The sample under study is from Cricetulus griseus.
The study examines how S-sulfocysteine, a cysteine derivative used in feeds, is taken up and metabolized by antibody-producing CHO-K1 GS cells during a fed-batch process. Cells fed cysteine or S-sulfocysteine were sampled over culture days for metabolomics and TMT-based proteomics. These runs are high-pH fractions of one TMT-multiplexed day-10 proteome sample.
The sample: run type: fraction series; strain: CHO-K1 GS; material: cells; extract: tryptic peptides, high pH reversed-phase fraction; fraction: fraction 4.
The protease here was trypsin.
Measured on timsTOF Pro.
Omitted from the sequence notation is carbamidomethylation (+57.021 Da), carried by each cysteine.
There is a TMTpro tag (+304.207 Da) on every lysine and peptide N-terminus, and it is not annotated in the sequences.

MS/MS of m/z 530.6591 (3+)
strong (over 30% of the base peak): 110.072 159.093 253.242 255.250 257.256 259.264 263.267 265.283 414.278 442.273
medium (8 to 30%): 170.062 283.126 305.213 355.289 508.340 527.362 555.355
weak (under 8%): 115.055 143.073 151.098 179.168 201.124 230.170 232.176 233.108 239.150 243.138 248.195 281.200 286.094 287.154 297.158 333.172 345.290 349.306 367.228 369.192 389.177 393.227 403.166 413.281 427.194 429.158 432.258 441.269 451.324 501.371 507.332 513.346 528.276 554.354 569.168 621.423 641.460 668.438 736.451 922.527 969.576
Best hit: HLIWDLGK
Confidence: confident
Precursor mass error: -2.0 ppm
Intensity explained: 33%
Bond coverage: 7 of 7
Neutral mass: 1588.955 Da
Peak assignments: y1 = 451.324, y2 = 508.340, y3 = 621.423, y4 = 736.451, y5 = 922.527, b1 = 442.273, b2 = 555.355, b3 = 668.438, a1 = 414.278, a2 = 527.362, int. LIWD = 528.276, imm(H) = 110.072, imm(W) = 159.093, whole tag = 305.213